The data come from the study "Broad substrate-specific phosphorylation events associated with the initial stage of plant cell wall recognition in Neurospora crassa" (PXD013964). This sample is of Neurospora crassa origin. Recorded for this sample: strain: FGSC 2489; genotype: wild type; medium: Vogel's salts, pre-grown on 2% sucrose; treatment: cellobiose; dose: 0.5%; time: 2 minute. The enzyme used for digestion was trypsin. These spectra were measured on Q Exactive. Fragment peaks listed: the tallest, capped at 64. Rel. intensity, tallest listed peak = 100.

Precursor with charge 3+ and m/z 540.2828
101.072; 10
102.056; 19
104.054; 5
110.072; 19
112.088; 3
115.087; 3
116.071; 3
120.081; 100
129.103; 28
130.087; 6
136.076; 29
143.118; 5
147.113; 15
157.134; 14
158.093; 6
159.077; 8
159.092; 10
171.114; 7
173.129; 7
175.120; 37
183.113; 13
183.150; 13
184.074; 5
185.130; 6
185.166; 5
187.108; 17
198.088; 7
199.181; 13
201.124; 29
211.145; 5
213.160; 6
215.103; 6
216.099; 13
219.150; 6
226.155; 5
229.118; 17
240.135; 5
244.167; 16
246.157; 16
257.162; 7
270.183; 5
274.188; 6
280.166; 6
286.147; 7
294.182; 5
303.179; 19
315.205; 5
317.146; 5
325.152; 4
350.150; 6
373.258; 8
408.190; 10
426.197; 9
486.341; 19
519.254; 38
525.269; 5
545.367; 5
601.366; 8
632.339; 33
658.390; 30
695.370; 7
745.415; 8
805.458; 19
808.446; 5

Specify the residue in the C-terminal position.
The residue is arginine (R).

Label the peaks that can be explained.
y1+ at 175.120, y2+ at 274.188, y3+ at 373.258, y4+ at 486.341, y5+ at 601.366, y6+ at 658.390, y7+ at 805.458, b2+ at 216.099, b3+ at 317.146, y1-NH3+ at 158.093, y2-NH3+ at 257.162, b2-H2O+ at 198.088, a1+ at 101.072, imm(E) at 102.056, imm(R-NH3) at 112.088, imm(F) at 120.081

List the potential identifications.
QSTPISAEFGDLVVR
Probability: 90%

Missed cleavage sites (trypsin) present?
None.

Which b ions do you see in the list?
b2 and b3.